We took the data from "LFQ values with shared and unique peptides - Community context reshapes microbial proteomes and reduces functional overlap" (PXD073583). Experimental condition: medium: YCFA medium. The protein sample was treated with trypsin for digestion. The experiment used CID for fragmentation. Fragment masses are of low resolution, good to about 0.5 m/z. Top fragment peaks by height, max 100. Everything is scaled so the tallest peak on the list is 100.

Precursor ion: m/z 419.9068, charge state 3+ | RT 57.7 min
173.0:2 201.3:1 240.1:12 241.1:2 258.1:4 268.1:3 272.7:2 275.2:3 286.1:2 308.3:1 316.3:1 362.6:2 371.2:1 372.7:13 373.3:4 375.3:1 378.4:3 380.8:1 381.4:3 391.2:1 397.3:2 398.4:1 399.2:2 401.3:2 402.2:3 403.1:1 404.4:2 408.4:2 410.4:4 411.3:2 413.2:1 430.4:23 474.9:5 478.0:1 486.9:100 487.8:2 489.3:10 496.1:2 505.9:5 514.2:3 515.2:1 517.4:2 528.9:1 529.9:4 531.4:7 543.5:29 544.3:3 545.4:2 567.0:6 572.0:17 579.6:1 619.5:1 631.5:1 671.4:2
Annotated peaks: 275.2: y(2) +KK, 372.7: y(6)(2+), 430.4: y(7)(2+) +D, 486.9: y(8)(2+) +L, 543.5: y(9)(2+) +L, 572.0: y(10)(2+) +G, 173.0: b(2) +N(deam)G, 286.1: b(3) +L, 514.2: b(5) +LD, 268.1: b(3)-18, 515.2: b(5) isotope
Peptide candidates:
1. N(deam)GLLDLNLEKK (confidence 0.99)
Elemental formula: C55H96N14O19
Matched intensity: 63%
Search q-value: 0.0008
Precursor neutral mass: 1256.699 Da
Residues whose order the peaks leave open: L6-E9